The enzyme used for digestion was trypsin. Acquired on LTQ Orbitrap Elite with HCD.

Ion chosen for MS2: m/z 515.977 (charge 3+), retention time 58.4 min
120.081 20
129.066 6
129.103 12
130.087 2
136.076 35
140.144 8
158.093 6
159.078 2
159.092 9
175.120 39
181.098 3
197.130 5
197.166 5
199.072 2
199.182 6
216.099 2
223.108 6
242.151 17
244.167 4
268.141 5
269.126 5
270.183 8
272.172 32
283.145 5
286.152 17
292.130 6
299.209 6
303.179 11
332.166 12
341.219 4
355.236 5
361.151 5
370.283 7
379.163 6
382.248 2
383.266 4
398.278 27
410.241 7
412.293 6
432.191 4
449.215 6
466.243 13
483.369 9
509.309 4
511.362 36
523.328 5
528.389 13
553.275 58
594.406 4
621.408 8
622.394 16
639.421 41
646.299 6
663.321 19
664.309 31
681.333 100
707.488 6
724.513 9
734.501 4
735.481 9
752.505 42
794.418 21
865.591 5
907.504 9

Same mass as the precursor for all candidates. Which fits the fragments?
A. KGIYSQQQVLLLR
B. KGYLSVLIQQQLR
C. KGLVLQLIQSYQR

C
For the b and y ions, the match counts are 2 for A, 1 for B and 13 for C.

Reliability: 99%
Explained peaks: 175.120 y1, 303.179 y2, 466.243 y3, 553.275 y4, 681.333 y5, 794.418 y6, 907.504 y7, 299.209 b3, 398.278 b4, 511.362 b5, 639.421 b6, 752.505 b7, 865.591 b8, 158.093 y1-NH3, 286.152 y2-NH3, 449.215 y3-NH3, 663.321 y5-H2O, 664.309 y5-NH3, 332.166 y5-H2O²⁺, 621.408 b6-H2O, 622.394 b6-NH3, 734.501 b7-H2O, 735.481 b7-NH3, 370.283 a4, 483.369 a5, 724.513 a7, 216.099 int. QS, 242.151 int. LQ, 270.183 int. GLV, 292.130 int. YQ, 341.219 int. VLQ, 355.236 int. LQL, 361.151 int. QSY-H2O, 379.163 int. QSY, 383.266 int. GLVL, 136.076 immonium Y